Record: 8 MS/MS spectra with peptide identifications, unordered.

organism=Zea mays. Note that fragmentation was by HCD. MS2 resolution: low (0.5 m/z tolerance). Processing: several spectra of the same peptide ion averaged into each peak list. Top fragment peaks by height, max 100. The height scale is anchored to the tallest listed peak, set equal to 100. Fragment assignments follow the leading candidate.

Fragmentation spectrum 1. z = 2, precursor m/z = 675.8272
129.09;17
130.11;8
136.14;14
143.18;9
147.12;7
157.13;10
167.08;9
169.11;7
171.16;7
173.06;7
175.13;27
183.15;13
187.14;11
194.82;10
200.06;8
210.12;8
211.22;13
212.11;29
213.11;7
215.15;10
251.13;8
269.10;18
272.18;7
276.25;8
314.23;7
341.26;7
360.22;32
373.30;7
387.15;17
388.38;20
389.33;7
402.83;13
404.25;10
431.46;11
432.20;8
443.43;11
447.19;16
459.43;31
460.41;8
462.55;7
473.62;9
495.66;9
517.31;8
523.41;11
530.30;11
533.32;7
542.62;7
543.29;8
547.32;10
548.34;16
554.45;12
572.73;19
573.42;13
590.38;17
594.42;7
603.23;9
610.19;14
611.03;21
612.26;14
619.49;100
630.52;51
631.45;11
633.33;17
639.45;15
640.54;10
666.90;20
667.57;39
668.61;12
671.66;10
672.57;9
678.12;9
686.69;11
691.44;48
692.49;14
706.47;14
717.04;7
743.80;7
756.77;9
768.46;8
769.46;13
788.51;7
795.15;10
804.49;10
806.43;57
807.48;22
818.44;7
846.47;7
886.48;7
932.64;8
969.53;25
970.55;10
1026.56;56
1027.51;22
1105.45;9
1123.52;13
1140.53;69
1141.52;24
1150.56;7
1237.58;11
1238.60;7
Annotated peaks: [(175.13, "y1"), (360.22, "y3"), (459.43, "y4"), (590.38, "y5"), (691.44, "y6"), (806.43, "y7"), (969.53, "y8"), (1026.56, "y9"), (1140.53, "y10"), (1237.58, "y11"), (619.49, "y11++"), (211.22, "b2"), (157.13, "y1-H2O"), (788.51, "y7-H2O"), (1123.52, "y10-NH3"), (183.15, "a2"), (517.31, "a5"), (666.90, "precursor-H2O++"), (136.14, "immonium Y"), (460.41, "y4 iso1"), (692.49, "y6 iso1"), (807.48, "y7 iso1"), (970.55, "y8 iso1"), (1027.51, "y9 iso1"), (1141.52, "y10 iso1"), (1238.60, "y11 iso1")]
Proposed peptide: LPNGYDTMVGQR
Probability correct: 0.99
Could also be: n/a
Chemical formula: C57H91N17O19S | Bonds covered: 10 of 11 | Stretches of unproven order: G10-Q11

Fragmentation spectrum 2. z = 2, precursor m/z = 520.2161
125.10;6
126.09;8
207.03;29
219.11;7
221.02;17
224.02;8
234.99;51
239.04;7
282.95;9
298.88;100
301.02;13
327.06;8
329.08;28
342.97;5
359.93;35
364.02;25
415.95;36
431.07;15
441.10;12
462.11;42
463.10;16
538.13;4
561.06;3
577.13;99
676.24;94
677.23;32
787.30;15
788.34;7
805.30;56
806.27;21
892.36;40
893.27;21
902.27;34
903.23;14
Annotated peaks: [(462.11, "y4"), (577.13, "y5"), (676.24, "y6"), (805.30, "y7"), (892.36, "y8"), (234.99, "b2"), (364.02, "b3"), (893.27, "b8"), (329.08, "y3-H2O"), (787.30, "y7-H2O"), (561.06, "b5-NH3"), (207.03, "a2"), (677.23, "y6 iso1"), (806.27, "y7 iso1")]
Proposed peptide: M(+15.99)SEVDDEAK
Probability correct: 0.99
Could also be: n/a
Chemical formula: C40H66N10O20S | Bonds covered: 6 of 8 | Stretches of unproven order: D6-A8

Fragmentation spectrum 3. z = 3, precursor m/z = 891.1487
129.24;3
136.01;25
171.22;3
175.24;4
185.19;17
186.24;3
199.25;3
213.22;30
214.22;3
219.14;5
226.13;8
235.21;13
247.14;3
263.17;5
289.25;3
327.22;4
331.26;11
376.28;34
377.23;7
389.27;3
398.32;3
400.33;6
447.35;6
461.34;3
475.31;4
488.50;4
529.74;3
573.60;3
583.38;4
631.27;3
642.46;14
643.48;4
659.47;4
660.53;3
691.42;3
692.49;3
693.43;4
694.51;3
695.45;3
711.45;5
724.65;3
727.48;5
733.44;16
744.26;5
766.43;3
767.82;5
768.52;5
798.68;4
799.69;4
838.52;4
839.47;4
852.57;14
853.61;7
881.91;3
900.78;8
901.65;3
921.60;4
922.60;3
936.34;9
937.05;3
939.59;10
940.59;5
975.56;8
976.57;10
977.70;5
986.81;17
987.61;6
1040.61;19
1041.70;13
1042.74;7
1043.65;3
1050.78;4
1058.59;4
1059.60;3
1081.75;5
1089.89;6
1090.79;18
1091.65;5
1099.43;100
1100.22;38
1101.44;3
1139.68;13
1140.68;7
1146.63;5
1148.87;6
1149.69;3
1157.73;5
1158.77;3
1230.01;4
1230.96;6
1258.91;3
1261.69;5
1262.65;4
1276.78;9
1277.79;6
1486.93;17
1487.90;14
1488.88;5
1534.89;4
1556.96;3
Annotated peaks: [(175.24, "y1"), (289.25, "y3"), (642.46, "y6"), (852.57, "y8"), (939.59, "y9"), (1040.61, "y10"), (1139.68, "y11"), (1276.78, "y12"), (1486.93, "y14"), (936.34, "y18++"), (986.81, "y19++"), (1050.78, "y20++"), (1099.43, "y21++"), (733.44, "y21+++"), (1148.87, "y22++"), (213.22, "b2"), (376.28, "b3"), (475.31, "b4"), (921.60, "y9-H2O"), (185.19, "a2"), (136.01, "immonium Y"), (377.23, "b3 iso1"), (643.48, "y6 iso1"), (853.61, "y8 iso1"), (940.59, "y9 iso1"), (1041.70, "y10 iso1"), (1140.68, "y11 iso1"), (1277.79, "y12 iso1"), (1487.90, "y14 iso1")]
Proposed peptide: LVYVPQTAGQQPLHVTSPLPQQGGR
Probability correct: 0.99
Could also be: n/a
Chemical formula: C119H191N35O35 | Bonds covered: 15 of 24 | Stretches of unproven order: L1-V2, A8-Q11, P12-L13, P18-L19, P20-Q22

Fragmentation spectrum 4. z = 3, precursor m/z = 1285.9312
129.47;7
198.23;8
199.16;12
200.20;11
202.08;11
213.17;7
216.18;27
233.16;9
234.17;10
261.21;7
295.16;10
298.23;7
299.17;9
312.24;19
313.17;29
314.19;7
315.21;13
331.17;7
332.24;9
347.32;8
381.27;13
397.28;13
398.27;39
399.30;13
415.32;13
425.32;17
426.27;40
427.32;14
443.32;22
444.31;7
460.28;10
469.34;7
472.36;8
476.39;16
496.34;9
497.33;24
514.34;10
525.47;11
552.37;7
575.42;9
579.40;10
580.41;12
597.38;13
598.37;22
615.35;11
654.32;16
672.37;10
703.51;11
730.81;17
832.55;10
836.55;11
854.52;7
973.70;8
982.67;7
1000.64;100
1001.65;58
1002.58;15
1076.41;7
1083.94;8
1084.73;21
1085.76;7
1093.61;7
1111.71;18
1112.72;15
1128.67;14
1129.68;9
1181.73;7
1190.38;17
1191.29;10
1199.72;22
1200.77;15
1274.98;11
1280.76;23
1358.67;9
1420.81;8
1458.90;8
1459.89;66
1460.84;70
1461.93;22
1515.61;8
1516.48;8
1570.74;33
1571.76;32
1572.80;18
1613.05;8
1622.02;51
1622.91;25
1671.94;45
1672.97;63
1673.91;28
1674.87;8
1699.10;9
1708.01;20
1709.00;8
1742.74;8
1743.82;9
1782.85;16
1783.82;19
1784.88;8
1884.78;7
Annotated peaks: [(234.17, "y2"), (347.32, "y3"), (476.39, "y4"), (575.42, "y5"), (703.51, "y6"), (832.55, "y7"), (1000.64, "y9"), (1128.67, "y10"), (1199.72, "y11"), (1459.89, "y13"), (1671.94, "y15"), (836.55, "y15++"), (1515.61, "y27++"), (216.18, "b2"), (443.32, "b4"), (514.34, "b5"), (615.35, "b6"), (982.67, "y9-H2O"), (1111.71, "y10-NH3"), (1181.73, "y11-H2O"), (198.23, "b2-H2O"), (199.16, "b2-NH3"), (312.24, "b3-H2O"), (313.17, "b3-NH3"), (425.32, "b4-H2O"), (426.27, "b4-NH3"), (496.34, "b5-H2O"), (497.33, "b5-NH3"), (597.38, "b6-H2O"), (598.37, "b6-NH3"), (415.32, "a4"), (427.32, "b4-NH3 iso1"), (444.31, "b4 iso1"), (1001.65, "y9 iso1"), (1112.72, "y10-NH3 iso1"), (1129.68, "y10 iso1"), (1200.77, "y11 iso1"), (1460.84, "y13 iso1")]
Proposed peptide: QSNIATPDNAAEERNELESDPDPYAQPAEQVELSK
Probability correct: 0.99
Could also be: n/a
Chemical formula: C161H251N45O65 | Bonds covered: 16 of 34 | Stretches of unproven order: Q1-S2, N3-I4, P7-D8, N9-D20, P21-D22, P23-Y24, P27-A28, S34-K35

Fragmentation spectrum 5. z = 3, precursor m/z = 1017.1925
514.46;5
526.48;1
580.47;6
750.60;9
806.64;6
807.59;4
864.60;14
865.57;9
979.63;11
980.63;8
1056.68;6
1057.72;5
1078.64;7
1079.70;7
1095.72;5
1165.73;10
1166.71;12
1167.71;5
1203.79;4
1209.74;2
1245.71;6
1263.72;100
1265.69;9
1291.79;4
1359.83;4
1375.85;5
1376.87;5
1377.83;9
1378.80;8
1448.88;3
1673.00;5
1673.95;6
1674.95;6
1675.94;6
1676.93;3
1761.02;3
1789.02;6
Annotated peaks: [(864.60, "y7"), (979.63, "y8"), (1078.64, "y9"), (1165.73, "y10"), (1375.85, "y12"), (1673.00, "y15"), (580.47, "b7"), (806.64, "b9"), (1056.68, "b11"), (1203.79, "b12"), (1377.83, "b14"), (1245.71, "y11-NH3"), (1359.83, "b14-H2O"), (807.59, "b9 iso1"), (865.57, "y7 iso1"), (980.63, "y8 iso1"), (1376.87, "y12 iso1"), (1378.80, "b14 iso1")]
Proposed peptide: PADGPAALILHFSSPEAIPSVDDINSIFR
Probability correct: 0.90
Could also be: n/a
Chemical formula: C138H213N35O43 | Bonds covered: 10 of 28 | Stretches of unproven order: P1-A7, L10-H11, P15-A17, I18-P19, D23-R29

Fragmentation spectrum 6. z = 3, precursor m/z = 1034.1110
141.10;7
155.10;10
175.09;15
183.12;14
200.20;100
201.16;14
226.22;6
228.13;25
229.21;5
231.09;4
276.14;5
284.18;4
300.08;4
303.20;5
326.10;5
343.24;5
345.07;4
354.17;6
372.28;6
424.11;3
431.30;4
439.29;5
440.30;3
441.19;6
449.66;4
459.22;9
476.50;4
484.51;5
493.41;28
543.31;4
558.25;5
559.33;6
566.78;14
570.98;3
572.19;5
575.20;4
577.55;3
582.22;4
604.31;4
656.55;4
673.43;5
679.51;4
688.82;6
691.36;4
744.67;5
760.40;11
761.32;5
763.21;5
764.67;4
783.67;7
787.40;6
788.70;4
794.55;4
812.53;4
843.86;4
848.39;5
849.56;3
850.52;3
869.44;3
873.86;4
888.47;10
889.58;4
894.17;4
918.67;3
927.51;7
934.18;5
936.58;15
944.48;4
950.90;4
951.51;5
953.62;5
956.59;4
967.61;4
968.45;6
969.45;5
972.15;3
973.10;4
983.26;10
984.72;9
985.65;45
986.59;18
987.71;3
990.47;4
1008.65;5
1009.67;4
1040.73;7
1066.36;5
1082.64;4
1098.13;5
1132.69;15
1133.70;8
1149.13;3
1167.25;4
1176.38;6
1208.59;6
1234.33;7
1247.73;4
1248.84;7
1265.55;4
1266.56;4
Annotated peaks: [(175.09, "y1"), (303.20, "y2"), (431.30, "y3"), (559.33, "y4"), (673.43, "y5"), (760.40, "y6"), (888.47, "y7"), (985.65, "y8"), (493.41, "y8++"), (1132.69, "y9"), (566.78, "y9++"), (983.26, "y16++"), (1265.55, "y21++"), (228.13, "b2"), (343.24, "b3"), (984.72, "b17++"), (968.45, "y8-NH3"), (326.10, "b3-NH3"), (441.19, "b4-NH3"), (200.20, "a2"), (761.32, "y6 iso1"), (889.58, "y7 iso1"), (986.59, "y8 iso1"), (1133.70, "y9 iso1")]
Proposed peptide: NIDDIDGYDDNM(+15.99)QAQEDFPQSNQQKR
Probability correct: 0.99
Could also be: n/a
Chemical formula: C126H190N38O52S | Bonds covered: 13 of 25 | Stretches of unproven order: N1-I2, D4-I5, D6-D10, N11-D17

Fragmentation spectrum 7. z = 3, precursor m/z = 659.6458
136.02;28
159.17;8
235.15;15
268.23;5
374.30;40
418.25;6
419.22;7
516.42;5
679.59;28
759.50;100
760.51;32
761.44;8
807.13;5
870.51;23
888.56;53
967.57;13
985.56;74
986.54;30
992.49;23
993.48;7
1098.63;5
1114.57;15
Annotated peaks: [(759.50, "y7"), (985.56, "y9"), (1114.57, "y10"), (679.59, "y12++"), (992.49, "b9"), (870.51, "y8-H2O"), (967.57, "y9-H2O"), (418.25, "b4-H2O"), (419.22, "b4-NH3"), (888.56, "y8 or y16++"), (760.51, "y7 iso1"), (986.54, "y9 iso1"), (993.48, "b9 iso1")]
Proposed peptide: NSM(+15.99)SAIKDEPEGTIDPTR
Probability correct: 0.90
Could also be: n/a
Chemical formula: C80H133N23O33S | Bonds covered: 4 of 17 | Stretches of unproven order: N1-I6, K7-D8, P10-E11, G12-R18

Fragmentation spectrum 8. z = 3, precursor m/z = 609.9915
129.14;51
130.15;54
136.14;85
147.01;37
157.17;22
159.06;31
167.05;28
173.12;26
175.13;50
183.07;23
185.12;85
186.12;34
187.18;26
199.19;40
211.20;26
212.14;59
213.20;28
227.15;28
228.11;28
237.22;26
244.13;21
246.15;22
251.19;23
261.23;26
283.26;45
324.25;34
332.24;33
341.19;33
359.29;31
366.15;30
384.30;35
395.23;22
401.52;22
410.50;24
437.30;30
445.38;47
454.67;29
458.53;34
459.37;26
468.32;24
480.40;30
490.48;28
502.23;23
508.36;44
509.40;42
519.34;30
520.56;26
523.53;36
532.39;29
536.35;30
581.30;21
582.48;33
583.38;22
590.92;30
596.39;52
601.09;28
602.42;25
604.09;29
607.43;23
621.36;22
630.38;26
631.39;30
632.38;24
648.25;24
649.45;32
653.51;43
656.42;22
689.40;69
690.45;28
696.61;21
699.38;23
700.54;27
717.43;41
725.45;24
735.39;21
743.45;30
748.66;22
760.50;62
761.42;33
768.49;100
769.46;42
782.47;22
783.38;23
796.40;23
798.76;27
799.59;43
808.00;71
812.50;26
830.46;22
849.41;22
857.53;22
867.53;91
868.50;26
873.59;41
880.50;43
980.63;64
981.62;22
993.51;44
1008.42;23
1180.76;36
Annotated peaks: [(261.23, "y2"), (332.24, "y3"), (445.38, "y4"), (582.48, "y5"), (653.51, "y6"), (768.49, "y7"), (867.53, "y8"), (980.63, "y9"), (1180.76, "y11"), (590.92, "y11++"), (212.14, "b2"), (283.26, "b3"), (384.30, "b4"), (735.39, "b7"), (129.14, "y1-H2O"), (468.32, "b5-NH3"), (630.38, "b6-H2O"), (717.43, "b7-H2O"), (830.46, "b8-H2O"), (604.09, "precursor-H2O+++"), (136.14, "immonium Y"), (769.46, "y7 iso1"), (868.50, "y8 iso1"), (981.62, "y9 iso1")]
Proposed peptide: PNATTYSLLVDAHLANK
Probability correct: 0.99
Could also be: n/a
Chemical formula: C81H130N22O26 | Bonds covered: 13 of 16 | Stretches of unproven order: P1-N2, T5-Y6, N16-K17